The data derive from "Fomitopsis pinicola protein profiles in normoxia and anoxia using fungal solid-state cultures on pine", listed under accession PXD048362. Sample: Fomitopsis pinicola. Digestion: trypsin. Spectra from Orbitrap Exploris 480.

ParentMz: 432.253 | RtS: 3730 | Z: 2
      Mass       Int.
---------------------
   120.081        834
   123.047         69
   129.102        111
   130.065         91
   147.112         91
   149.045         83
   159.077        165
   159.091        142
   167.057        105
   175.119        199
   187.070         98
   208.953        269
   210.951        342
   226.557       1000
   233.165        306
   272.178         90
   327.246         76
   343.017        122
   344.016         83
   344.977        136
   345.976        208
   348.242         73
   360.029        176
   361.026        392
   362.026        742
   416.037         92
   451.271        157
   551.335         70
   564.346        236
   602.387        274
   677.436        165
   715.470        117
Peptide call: DALLYLR (prob. 0.90)
Theoretical neutral mass: 862.4913 Da | Matched intensity: 14% | Order taken from the database: D1-A2, Y5-L6
Fragment annotation: 564.346 -> y4; 175.119 -> y1; 159.077 -> a2; 677.436 -> y5; 451.271 -> y3; 187.070 -> b2